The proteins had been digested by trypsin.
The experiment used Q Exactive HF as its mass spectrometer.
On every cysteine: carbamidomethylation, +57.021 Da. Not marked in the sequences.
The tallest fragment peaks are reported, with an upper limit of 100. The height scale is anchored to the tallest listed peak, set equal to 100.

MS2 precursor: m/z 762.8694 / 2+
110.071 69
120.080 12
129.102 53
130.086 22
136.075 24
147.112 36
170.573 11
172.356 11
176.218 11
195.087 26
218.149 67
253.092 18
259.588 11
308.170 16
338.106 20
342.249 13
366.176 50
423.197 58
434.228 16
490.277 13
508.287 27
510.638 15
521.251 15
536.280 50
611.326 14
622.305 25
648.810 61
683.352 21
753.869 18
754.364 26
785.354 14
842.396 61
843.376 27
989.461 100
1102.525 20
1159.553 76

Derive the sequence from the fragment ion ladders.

At charge 2+, a precursor m/z of 762.8694 gives a neutral mass of 1523.724 Da.

y ions, from the C-terminus, starting at water plus a proton (19.018):
y1 147.112: +128.094 = K
y2 218.149: +71.037 = A
y4 434.228: +216.079 = a mass that would fit D + T, or E + S
y5 521.251: +87.023 = S
y6 622.305: +101.054 = T
y7 785.354: +163.049 = Y
y9 989.461: +204.107 = a mass that would fit F + G
y11 1159.553: +170.092 = a mass that would fit A + V, or G + L/I
Remainder from the last y ion to MH+: 365.18 = a gap, not read here

With a proton (1.007) as the starting point, the b ladder from the N-terminus reads:
b? 366.176: +365.169 = a gap, not read here
b? 423.197: +57.021 = G
b? 536.280: +113.083 = L/I
b? 683.352: +147.072 = F

Given the precursor mass, the b ion at 683.352 and the y ion at 785.354 break bonds that are 57.03 apart: G

These steps get as far as <365.169>GLFGYTS<216.079>AK, leaving the gaps open. L is written for L/I.

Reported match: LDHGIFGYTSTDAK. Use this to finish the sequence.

Gap 365.169 -> LDH (365.170)
Gap 216.079 -> TD (216.075)
Total: 1523.726 Da calculated, 1523.724 Da from the precursor.

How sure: almost certain, 99%
Assignments: y1 at 147.112, y2 at 218.149, y4 at 434.228, y5 at 521.251, y6 at 622.305, y7 at 785.354, y8 at 842.396, y9 at 989.461, y10 at 1102.525, y11 at 1159.553, y12^2 at 648.810, b3 at 366.176, b4 at 423.197, b5 at 536.280, b6 at 683.352, y1-H2O at 129.102, y1-NH3 at 130.086, a5 at 508.287, precursor-H2O^2 at 753.869, precursor-NH3^2 at 754.364, internal-HG at 195.087, internal-DH at 253.092, internal-HGI at 308.170, imm H at 110.071, imm F at 120.080, imm Y at 136.075